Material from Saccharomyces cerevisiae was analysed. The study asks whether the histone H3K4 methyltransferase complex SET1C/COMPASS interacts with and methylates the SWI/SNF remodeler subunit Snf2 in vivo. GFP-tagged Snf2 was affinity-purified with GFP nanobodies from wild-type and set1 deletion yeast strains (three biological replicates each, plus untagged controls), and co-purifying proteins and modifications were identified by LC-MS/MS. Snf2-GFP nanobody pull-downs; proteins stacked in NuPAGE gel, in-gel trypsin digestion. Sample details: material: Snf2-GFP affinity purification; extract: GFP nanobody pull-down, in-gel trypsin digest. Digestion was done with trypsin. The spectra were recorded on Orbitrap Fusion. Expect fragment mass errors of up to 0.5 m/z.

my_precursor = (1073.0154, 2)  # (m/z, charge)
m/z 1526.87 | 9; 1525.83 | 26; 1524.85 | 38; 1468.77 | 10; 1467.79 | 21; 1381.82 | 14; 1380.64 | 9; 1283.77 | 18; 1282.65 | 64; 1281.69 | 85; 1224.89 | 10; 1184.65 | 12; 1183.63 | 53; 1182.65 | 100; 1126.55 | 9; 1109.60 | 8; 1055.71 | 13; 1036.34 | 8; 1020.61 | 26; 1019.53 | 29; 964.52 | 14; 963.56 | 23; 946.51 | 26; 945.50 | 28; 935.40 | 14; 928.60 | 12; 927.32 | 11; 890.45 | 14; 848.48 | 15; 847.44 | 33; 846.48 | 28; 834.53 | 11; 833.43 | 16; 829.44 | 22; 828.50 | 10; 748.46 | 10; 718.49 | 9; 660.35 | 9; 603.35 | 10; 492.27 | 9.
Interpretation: IYNTEGSVVYED[+57.0215]SLELEK [outside chance]; IYNTEGSVVYE[+57.0215]DSLELEK [outside chance]; IYNTEGSVVYEDSLE[+57.0215]LEK [outside chance]; IYNTEGSVVYEDSLELE[+57.0215]K [outside chance]
These differ only in where the modification sits.
Annotated peaks for the first candidate: {"718.49": "y6", "890.45": "y7", "1019.53": "y8", "1182.65": "y9", "1281.69": "y10", "1380.64": "y11", "1467.79": "y12", "1524.85": "y13", "492.27": "b4", "963.56": "b9", "1126.55": "b10", "603.35": "b5-H2O", "660.35": "b6-H2O", "748.46": "b7-NH3", "846.48": "b8-H2O", "847.44": "b8-NH3", "945.50": "b9-H2O", "1109.60": "b10-NH3", "848.48": "b8-NH3 isotope", "964.52": "b9 isotope", "1183.63": "y9 isotope", "1282.65": "y10 isotope", "1468.77": "y12 isotope", "1525.83": "y13 isotope"}